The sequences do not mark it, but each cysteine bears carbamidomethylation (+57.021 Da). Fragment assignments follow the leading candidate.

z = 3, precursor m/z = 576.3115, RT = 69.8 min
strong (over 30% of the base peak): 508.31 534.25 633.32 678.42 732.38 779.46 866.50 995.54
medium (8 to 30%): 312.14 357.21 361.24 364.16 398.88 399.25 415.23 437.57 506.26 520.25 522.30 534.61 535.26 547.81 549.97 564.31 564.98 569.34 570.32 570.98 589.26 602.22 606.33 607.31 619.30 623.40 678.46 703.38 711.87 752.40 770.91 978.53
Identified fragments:
y3 +LTK	361.24
y4 +F	508.31
y6 +GL	678.42
y7 +T	779.46
y8 +S	866.50
y9 +E	995.54
y10++ +V	547.81
b5	534.25
b6 +V	633.32
b7 +V	732.38
Best hit: IGAEYVVESTGLFLTK - 99%
Molecular formula: C80H127N17O25
Theoretical neutral mass: 1725.9189 Da
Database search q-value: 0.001
Precursor neutral mass: 1725.913 Da

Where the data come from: Digestion was done with trypsin. Spectra were acquired on timsTOF Pro.